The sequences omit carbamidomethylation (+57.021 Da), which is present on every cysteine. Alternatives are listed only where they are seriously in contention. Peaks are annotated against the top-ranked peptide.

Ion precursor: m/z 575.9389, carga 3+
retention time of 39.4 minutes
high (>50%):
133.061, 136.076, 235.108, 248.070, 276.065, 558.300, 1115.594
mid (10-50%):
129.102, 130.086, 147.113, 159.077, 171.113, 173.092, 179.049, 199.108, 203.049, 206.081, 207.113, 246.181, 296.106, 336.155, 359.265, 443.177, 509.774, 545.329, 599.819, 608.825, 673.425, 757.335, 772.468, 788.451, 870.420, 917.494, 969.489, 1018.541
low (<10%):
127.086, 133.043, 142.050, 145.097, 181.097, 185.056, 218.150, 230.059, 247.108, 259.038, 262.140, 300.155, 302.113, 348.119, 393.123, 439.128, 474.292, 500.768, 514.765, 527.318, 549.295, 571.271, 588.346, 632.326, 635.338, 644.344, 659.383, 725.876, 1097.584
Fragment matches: {"y10²⁺": 558.300, "b2": 276.065, "imm Y": 136.076, "a2": 248.070, "y10": 1115.594, "internal YA": 235.108, "y1": 147.113, "internal YA-CO": 207.113, "y11²⁺": 608.825, "y9": 1018.541, "y1-H2O": 129.102, "y1-NH3": 130.086, "y8": 917.494, "y7": 788.451, "y9²⁺": 509.774, "internal TP-CO": 171.113, "internal TP": 199.108, "internal YAT": 336.155, "y2": 246.181, "y6": 673.425, "y3": 359.265, "y5": 545.329, "internal PTED": 443.177, "internal AT": 173.092, "y11-H2O²⁺": 599.819, "y12-H2O²⁺": 635.338, "internal AT-CO": 145.097, "y10-H2O²⁺": 549.295, "imm C(cam)": 133.043, "internal PTEDK": 571.271, "internal TPT": 300.155, "y13²⁺": 725.876, "y9-H2O²⁺": 500.768, "y4": 474.292, "internal TP-H2O": 181.097, "y12²⁺": 644.344, "y5-H2O": 527.318, "b3": 439.128, "b2-NH3": 259.038, "y10-H2O": 1097.584}
Peptide matches:
1) N[Deamidated]CYATPTEDKADLVK - high, 99%
Modified residues: deamidation on N1
Monoisotopic mass: 1724.7927 Da
Error: +1.2 ppm
Matched intensity: 70%
From protein: Pancreatic secretory granule membrane major glycoprotein GP2 (GP2, P55259)
Taxon: Homo sapiens
Neutral mass: 1724.795 Da
Residues the ladder does not order: N1-C2

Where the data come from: Species of origin: Homo sapiens. Digestion protease: trypsin. How were the ions fragmented? By HCD.